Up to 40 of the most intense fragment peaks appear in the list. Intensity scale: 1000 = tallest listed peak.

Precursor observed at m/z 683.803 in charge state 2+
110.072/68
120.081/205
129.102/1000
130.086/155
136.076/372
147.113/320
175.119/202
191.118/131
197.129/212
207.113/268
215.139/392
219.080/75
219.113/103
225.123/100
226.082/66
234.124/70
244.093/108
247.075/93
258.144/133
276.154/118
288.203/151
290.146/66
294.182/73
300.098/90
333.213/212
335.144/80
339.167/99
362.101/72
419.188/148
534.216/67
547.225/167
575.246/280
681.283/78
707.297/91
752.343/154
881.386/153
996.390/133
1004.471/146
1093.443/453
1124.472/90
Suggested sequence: ELNEEC(cam)C(cam)VSVK
Confidence: very high, 99%
Formula: C54H91N15O22S2 | Theoretical neutral mass: 1365.5905 Da | Intensity explained: 38% | Backbone bonds with an ion: 5 of 10 | Neutral mass: 1365.591 Da | Stretches of unproven order: E1-L2, N3-E4, C6-V8, S9-V10
Fragment assignments:
129.102  y1-18
130.086  y1-17
147.113  y1
215.139  a2
225.123  b2-18
333.213  y3
339.167  b3-18
752.343  y6
881.386  y7
1124.472  y9

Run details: The study's record names Spodoptera frugiperda and Trichoplusia ni. Recorded for this sample: strain: Sf21; material: cells; extract: tryptic peptides, high pH reversed-phase prefractionated; method: MaxQuant Andromeda peak list, HCD FTMS. Protease for the digest: trypsin. Charge deconvolution was applied to those fragments whose charge was readable.